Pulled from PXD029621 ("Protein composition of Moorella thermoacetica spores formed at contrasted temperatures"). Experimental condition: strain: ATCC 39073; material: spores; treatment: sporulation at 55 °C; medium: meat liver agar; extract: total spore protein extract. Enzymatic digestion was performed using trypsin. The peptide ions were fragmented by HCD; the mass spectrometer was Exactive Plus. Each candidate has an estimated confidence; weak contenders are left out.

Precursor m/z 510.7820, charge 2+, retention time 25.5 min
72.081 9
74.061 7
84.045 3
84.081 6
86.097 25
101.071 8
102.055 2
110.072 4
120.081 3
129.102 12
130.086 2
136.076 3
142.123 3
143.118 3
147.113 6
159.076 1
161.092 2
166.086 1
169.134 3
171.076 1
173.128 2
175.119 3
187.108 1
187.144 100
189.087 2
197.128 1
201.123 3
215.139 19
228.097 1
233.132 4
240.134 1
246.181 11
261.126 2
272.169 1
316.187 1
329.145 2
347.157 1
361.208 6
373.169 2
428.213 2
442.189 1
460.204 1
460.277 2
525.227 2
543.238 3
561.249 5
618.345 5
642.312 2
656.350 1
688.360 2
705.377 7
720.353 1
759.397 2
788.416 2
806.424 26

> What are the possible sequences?
TITSGTVDVK - 0.99

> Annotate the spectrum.
y1 +K (147.113), y2 +V (246.181), y3 +D (361.208), y4 +V (460.277), y6 +GT (618.345), y7 +S (705.377), y8 +T (806.424), b2 +TI (215.139), b3 +T (316.187), y1-18 (129.102), y1-17 (130.086), y8-18 (788.416), b2-18 (197.128), a1 (74.061), a2 (187.144), internal GT (159.076), internal TS-28 (161.092), internal TS-18 (171.076), internal TV-28 (173.128), internal TS (189.087), internal TV (201.123), internal TSGT (347.157), internal GTVD (373.169), imm V (72.081), imm K-17 (84.081), imm L/I (86.097)